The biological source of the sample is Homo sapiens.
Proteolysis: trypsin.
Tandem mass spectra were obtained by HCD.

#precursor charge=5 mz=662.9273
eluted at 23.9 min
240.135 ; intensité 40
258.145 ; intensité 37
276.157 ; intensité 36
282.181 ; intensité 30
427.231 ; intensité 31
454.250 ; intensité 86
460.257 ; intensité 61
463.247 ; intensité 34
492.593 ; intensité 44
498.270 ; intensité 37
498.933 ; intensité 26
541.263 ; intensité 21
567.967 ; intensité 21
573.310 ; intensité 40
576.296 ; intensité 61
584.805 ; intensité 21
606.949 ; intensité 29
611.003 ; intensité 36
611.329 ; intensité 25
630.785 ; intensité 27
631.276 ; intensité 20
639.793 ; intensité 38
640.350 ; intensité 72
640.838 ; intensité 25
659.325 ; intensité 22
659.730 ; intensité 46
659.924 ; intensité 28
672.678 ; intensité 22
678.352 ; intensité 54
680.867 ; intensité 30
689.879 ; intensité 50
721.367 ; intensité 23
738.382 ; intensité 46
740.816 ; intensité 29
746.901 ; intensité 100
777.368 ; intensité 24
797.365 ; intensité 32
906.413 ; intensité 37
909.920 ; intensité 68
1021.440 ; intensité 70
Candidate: RRPEEKEPEKVNPQISDEKDEDEKEEK
Chance of being right: 0.99
Chemical formula: C137H224N40O55 | Monoisotopic mass: 3309.5961 Da | From protein: DNA (cytosine-5)-methyltransferase 1 (DNMT1, P26358) | Taxon: Homo sapiens | Observed mass: 3309.600 Da
Identified fragments: {"y2": 276.157, "y6": 777.368, "y7": 906.413, "y8": 1021.440, "y10++": 639.793, "y12++": 740.816, "y13++": 797.365, "y15++": 909.920, "y15+++": 606.949, "b7++": 463.247, "b9++": 576.296, "b10++": 640.350, "b10+++": 427.231, "b11++": 689.879, "b11+++": 460.257, "b12++": 746.901, "b12+++": 498.270, "b14+++": 573.310, "b15+++": 611.003, "b17+++": 678.352, "b18+++": 721.367, "y2-H2O": 258.145, "y10-H2O++": 630.785, "y10-NH3++": 631.276, "b11-H2O++": 680.867, "b12-NH3++": 738.382, "precursor-H2O^5": 659.325, "PQISD internal": 541.263}